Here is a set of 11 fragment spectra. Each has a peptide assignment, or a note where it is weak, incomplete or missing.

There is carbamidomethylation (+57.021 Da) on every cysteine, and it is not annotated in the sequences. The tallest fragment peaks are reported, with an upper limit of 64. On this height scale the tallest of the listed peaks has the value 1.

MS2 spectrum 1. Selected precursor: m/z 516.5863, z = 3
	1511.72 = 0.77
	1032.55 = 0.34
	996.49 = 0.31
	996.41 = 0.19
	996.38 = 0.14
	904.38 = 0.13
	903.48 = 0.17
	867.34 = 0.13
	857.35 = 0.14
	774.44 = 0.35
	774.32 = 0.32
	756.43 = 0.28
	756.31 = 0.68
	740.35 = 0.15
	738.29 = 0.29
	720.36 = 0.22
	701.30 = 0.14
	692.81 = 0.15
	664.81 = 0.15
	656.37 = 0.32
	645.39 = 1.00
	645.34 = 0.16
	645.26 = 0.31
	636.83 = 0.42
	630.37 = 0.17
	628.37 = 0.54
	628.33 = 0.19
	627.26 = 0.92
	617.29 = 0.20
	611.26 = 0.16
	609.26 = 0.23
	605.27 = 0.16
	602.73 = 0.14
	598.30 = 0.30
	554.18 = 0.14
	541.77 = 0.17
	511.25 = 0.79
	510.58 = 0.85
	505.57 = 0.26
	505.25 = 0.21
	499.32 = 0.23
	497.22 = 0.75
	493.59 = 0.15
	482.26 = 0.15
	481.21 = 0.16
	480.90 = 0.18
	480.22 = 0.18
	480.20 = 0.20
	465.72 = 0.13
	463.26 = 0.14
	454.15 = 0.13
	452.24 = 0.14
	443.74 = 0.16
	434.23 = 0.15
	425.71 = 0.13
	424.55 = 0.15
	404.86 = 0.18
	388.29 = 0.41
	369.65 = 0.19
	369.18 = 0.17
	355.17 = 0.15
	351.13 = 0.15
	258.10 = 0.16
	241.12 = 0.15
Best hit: EEKEEEEQEKLK [high, 90%]
Assigned peaks: 369.18 is b3-H2O | 388.29 is y3 | 452.24 is y7 2+ | 499.32 is y4-H2O | 510.58 is p-H2O 3+ | 627.26 is b5-H2O | 628.37 is y5-NH3 | 636.83 is y10-NH3 2+ | 645.26 is b5 | 645.34 is y10 2+ | 645.39 is y5 | 692.81 is b11-NH3 2+ | 756.31 is b6-H2O | 756.43 is y6-H2O | 774.32 is b6 | 774.44 is y6 | 903.48 is y7

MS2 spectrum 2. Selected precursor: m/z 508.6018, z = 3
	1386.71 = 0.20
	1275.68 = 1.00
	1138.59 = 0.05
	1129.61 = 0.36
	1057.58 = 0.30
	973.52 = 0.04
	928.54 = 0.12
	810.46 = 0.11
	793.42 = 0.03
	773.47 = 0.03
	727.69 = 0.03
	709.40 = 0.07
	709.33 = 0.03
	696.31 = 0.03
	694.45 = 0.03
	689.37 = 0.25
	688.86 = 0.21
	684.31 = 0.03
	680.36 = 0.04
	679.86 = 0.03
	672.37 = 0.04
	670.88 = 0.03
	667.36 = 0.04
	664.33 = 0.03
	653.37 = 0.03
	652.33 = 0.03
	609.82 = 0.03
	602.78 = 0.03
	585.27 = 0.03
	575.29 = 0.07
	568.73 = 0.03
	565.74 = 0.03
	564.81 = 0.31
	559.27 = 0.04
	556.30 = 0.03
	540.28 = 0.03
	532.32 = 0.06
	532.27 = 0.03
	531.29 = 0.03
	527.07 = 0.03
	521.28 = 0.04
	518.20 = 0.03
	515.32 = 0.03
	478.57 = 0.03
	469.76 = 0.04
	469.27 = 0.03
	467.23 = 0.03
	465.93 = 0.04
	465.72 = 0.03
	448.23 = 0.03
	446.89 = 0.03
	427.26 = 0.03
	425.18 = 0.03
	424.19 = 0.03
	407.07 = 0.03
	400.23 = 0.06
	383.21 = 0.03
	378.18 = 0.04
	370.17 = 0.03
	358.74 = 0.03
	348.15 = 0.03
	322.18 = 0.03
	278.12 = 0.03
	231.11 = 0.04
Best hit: FTFAETTGLRPGAR [high, 90%]
Assigned peaks: 231.11 is b2-H2O | 378.18 is b3-H2O | 383.21 is y4-NH3 | 400.23 is y4 | 467.23 is b4 | 556.30 is y11-NH3 2+ | 564.81 is y11 2+ | 679.86 is y13-H2O 2+ | 680.36 is y13-NH3 2+ | 688.86 is y13 2+ | 689.37 is y13 2+ M+1 | 709.40 is y7-NH3 | 810.46 is y8-NH3 | 928.54 is y9 | 1057.58 is y10 | 1275.68 is y12

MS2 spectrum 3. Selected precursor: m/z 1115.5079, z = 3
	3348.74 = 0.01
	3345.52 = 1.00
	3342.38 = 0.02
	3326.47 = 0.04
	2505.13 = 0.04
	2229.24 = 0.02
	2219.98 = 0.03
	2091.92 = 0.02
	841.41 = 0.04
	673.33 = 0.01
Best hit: VSEEAESQQWDTSKGDQVSQNGLPAEQGSPR [low, 60%]
Assigned peaks: 673.33 is y6 | 841.41 is y8 | 2091.92 is b19 | 2219.98 is b20

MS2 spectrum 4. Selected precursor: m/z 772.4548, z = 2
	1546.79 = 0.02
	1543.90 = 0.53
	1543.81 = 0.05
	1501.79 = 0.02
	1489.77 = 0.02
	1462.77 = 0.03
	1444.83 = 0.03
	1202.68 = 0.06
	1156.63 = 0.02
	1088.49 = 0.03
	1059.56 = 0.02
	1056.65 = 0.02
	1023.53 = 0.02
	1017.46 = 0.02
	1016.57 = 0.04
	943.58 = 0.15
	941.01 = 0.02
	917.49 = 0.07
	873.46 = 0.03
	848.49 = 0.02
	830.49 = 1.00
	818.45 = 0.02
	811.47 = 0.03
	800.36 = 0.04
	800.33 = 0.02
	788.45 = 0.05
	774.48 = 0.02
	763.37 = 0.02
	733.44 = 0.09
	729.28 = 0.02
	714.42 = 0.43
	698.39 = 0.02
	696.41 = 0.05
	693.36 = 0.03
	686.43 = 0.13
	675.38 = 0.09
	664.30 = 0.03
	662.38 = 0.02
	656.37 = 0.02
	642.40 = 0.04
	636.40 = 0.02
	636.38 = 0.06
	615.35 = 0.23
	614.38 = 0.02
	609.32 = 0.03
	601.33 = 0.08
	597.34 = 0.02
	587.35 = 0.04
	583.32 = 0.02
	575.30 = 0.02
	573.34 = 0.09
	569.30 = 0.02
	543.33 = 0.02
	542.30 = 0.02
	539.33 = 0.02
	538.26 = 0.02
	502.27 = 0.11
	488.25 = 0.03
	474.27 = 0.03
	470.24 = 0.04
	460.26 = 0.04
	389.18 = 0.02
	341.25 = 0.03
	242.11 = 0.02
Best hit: VPGSFLLPPPPPVAR [high, 90%]
Assigned peaks: 242.11 is int. PGS | 389.18 is int. PGSF | 460.26 is a5 | 470.24 is b5-H2O | 488.25 is b5 | 502.27 is int. PGSFL | 539.33 is y5 | 573.34 is a6 | 583.32 is b6-H2O | 601.33 is b6 | 615.35 is int. PGSFLL | 636.38 is y6 | 686.43 is a7 | 696.41 is b7-H2O | 714.42 is b7 | 733.44 is y7 | 811.47 is b8 | 830.49 is y8 | 943.58 is y9 | 1056.65 is y10 | 1444.83 is y14 | 1543.90 is p

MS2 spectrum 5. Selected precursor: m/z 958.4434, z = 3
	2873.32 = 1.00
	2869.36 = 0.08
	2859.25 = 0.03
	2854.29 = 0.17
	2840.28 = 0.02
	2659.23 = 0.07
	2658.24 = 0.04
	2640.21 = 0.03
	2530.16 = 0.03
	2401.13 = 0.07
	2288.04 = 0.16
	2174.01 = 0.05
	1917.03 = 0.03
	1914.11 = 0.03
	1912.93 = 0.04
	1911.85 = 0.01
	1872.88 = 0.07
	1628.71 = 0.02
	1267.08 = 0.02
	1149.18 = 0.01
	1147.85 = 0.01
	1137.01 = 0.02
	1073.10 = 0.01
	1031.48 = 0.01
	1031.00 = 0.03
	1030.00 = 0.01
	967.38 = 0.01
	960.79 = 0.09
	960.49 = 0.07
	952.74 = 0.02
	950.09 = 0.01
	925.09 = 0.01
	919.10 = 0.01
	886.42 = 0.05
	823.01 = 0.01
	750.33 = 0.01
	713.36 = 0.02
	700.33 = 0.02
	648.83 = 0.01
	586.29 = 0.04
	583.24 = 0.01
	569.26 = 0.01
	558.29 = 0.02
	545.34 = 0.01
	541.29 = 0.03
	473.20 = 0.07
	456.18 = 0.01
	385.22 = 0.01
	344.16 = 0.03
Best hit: TNQEINDWTSCVETNPSQSHSLGIR [very high, 99%]
Assigned peaks: 344.16 is b3 | 385.22 is y7 2+ | 456.18 is b4-NH3 | 473.20 is b4 | 541.29 is y10 2+ | 545.34 is y5 | 558.29 is a5 | 569.26 is b5-NH3 | 586.29 is b5 | 648.83 is y12 2+ | 700.33 is b6 | 713.36 is y13 2+ | 886.42 is y16 2+ | 1030.00 is y18 2+ | 1872.88 is y17 | 2174.01 is y19 | 2288.04 is y20 | 2401.13 is y21 | 2530.16 is y22 | 2640.21 is y23-H2O | 2658.24 is y23 | 2659.23 is y23 M+1 | 2873.32 is p

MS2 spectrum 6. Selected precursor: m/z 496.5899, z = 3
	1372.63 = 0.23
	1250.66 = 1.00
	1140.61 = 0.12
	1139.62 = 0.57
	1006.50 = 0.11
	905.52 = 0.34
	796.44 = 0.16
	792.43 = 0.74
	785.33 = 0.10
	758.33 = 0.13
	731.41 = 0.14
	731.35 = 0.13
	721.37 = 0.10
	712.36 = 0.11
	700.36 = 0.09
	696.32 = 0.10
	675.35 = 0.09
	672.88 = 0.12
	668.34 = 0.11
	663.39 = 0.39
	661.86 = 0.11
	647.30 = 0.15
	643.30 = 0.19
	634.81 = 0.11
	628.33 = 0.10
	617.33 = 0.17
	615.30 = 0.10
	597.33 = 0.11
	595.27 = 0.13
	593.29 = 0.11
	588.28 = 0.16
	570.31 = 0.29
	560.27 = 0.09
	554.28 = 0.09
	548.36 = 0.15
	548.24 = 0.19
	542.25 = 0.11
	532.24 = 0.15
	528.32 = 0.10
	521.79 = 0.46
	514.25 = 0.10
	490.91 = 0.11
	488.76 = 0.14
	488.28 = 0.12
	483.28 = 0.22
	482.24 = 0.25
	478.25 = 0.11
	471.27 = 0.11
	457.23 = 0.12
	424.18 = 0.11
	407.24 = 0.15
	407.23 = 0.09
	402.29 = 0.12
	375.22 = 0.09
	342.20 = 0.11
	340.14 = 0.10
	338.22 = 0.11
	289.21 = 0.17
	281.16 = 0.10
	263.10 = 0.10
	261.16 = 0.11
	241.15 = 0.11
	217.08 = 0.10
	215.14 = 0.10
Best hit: GYQPHLEDFLLR [very high, 99%]
Assigned peaks: 521.79 is y8 2+ | 548.36 is y4 | 570.31 is y9 2+ | 663.39 is y5 | 792.43 is y6 | 905.52 is y7 | 1139.62 is y9 | 1250.66 is y10-NH3

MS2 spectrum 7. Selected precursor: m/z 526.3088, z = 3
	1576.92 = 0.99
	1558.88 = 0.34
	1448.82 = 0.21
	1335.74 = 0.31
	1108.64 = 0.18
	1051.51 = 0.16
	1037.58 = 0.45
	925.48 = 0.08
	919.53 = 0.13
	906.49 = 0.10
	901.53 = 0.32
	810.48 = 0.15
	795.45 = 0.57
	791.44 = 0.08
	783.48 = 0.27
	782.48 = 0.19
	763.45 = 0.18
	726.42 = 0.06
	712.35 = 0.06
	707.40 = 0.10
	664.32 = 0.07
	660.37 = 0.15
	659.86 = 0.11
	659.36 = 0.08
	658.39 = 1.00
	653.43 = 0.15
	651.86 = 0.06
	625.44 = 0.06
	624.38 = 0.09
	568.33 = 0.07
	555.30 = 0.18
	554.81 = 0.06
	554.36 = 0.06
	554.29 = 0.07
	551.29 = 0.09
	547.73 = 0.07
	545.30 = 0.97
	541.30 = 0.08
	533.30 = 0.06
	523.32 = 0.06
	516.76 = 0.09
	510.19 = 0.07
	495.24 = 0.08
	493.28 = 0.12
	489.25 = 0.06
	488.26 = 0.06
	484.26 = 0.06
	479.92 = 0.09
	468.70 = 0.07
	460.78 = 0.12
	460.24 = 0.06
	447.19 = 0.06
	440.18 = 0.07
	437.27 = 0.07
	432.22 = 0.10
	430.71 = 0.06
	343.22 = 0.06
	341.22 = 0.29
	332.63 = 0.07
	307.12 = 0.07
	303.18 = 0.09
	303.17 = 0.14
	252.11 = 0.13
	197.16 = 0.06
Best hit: KLQVALEHILEQR [very high, 99%]
Assigned peaks: 303.18 is y2 | 341.22 is int. LQV | 432.22 is y3 | 493.28 is int. LEHI | 523.32 is b5-NH3 | 545.30 is y4 | 554.81 is y9 2+ | 625.44 is a6 | 653.43 is b6 | 658.39 is y5 | 659.36 is y11-H2O 2+ | 659.86 is y11-NH3 2+ | 660.37 is y11-NH3 2+ M+1 | 782.48 is b7 | 795.45 is y6 | 901.53 is b8-H2O | 906.49 is y7-H2O | 919.53 is b8 | 1037.58 is y8 | 1335.74 is y11 | 1448.82 is y12 | 1576.92 is p

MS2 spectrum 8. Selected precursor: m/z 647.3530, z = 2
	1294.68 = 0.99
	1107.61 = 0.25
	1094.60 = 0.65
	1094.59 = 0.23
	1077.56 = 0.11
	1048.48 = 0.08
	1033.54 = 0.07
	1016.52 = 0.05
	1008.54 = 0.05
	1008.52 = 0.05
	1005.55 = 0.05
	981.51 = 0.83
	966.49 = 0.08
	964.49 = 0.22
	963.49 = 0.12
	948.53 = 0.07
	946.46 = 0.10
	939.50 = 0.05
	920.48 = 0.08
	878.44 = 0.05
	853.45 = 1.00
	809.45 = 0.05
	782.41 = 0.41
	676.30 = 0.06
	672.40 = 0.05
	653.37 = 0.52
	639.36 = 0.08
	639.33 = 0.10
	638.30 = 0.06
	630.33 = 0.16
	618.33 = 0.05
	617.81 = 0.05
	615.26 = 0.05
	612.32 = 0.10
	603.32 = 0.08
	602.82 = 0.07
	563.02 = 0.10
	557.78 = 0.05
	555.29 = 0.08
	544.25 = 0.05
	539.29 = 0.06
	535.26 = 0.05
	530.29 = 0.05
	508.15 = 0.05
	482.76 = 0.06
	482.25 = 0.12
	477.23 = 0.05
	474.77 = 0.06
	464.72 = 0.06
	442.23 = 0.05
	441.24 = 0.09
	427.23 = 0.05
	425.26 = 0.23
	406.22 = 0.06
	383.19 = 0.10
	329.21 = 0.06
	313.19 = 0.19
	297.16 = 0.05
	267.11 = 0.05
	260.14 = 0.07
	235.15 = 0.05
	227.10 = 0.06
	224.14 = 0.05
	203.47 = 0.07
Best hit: AQLQAEVEHLR [very high, 99%]
Assigned peaks: 313.19 is b3 | 383.19 is y6-NH3 2+ | 425.26 is y3 | 427.23 is y7 2+ | 441.24 is b4 | 442.23 is int. LQAE | 482.25 is y8-H2O 2+ | 539.29 is y9-NH3 2+ | 602.82 is y10-H2O 2+ | 603.32 is y10-NH3 2+ | 653.37 is y5 | 782.41 is y6 | 853.45 is y7 | 963.49 is y8-H2O | 964.49 is y8-NH3 | 981.51 is y8 | 1077.56 is y9-NH3 | 1094.60 is y9

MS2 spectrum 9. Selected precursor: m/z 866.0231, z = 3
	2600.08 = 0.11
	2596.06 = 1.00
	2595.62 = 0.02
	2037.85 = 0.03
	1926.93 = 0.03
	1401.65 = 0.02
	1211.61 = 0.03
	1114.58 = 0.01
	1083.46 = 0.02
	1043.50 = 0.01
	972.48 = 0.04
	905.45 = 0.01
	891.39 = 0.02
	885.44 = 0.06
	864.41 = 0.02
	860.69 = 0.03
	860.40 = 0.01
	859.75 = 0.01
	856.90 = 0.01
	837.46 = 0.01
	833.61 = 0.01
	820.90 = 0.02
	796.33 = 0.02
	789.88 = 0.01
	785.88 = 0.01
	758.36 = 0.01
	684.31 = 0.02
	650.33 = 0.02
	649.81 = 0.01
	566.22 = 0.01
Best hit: DWEESKDDQKDAEEESEDQAGR [low, 60%]
Assigned peaks: 566.22 is y10-H2O 2+ | 796.33 is y14 2+ | 891.39 is y8 | 1083.46 is y19 2+ | 2596.06 is p

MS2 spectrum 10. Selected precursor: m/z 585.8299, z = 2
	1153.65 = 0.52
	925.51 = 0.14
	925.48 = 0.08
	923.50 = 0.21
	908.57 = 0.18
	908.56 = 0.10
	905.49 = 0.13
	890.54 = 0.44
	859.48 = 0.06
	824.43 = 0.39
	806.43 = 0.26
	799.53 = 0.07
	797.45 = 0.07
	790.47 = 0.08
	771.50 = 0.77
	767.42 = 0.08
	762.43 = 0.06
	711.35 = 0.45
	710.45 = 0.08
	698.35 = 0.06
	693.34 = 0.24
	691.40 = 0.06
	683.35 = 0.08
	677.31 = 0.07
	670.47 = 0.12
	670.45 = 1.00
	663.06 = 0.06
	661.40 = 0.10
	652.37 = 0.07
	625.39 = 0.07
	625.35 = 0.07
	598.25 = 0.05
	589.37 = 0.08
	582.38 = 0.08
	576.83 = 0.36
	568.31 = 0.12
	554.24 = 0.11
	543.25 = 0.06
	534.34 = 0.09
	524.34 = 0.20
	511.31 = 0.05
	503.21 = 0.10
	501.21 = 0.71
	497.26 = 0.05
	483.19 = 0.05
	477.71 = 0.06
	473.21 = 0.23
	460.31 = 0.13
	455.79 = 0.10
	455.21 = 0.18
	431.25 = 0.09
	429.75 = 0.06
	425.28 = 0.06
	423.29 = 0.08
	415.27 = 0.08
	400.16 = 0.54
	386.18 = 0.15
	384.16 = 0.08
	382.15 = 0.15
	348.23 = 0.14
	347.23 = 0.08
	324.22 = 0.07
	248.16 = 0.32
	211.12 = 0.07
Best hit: DFHTPIIVTK [very high, 99%]
Assigned peaks: 248.16 is y2 | 347.23 is y3 | 382.15 is b3-H2O | 386.18 is int. FHT | 400.16 is b3 | 460.31 is y4 | 501.21 is b4 | 524.34 is int. PIIVT | 576.83 is p-H2O 2+ | 598.25 is b5 | 670.45 is y6 | 683.35 is a6 | 693.34 is b6-H2O | 711.35 is b6 | 771.50 is y7 | 806.43 is b7-H2O | 824.43 is b7 | 890.54 is y8-H2O | 905.49 is b8-H2O | 908.56 is y8 | 923.50 is b8

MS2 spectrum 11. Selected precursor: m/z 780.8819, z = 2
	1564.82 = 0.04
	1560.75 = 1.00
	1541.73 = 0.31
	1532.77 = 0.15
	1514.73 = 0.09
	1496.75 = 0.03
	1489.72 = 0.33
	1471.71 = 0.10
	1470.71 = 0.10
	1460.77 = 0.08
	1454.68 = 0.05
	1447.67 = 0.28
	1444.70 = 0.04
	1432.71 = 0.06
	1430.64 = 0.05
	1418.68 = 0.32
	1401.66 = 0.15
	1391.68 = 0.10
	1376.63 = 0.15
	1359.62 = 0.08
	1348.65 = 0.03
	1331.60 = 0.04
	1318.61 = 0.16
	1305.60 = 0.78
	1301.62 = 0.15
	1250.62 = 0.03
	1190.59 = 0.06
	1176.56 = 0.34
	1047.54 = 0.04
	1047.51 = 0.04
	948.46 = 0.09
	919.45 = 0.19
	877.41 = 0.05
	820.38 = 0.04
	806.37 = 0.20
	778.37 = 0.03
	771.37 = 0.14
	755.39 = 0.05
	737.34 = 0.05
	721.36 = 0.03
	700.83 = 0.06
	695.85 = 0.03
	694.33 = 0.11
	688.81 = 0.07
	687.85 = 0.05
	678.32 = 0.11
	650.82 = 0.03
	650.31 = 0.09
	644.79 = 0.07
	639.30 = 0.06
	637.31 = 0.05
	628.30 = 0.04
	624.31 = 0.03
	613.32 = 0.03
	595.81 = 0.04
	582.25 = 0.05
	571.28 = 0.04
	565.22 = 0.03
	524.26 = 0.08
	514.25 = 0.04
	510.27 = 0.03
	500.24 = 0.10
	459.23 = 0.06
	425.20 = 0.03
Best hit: ALEEAVATLEAQCR [high, 90%]
Assigned peaks: 425.20 is b4-H2O | 514.25 is b5 | 524.26 is y9 2+ | 613.32 is b6 | 624.31 is y11 2+ | 688.81 is y12 2+ | 877.41 is y7 | 948.46 is y8 | 1047.54 is y9 | 1359.62 is y12-NH3 | 1376.63 is y12 | 1471.71 is y13-H2O | 1489.72 is y13 | 1560.75 is p

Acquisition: Sampled organism(s): Mus musculus. Cell lysis, YBX1 immunoprecipitation, SDS-PAGE, in-gel reduction (DTT), alkylation (iodoacetamide) and trypsin digestion, peptide extraction with acetonitrile/formic acid; LC-MS/MS on Q Exactive HF. Recorded for this sample: material: bone marrow myeloma cells; treatment: immunoprecipitation with anti-YBX1 antibody; extract: YBX1 immunoprecipitate, in-gel trypsin digest. The protease here was trypsin. Note that the data were acquired on Q Exactive HF with CID fragmentation.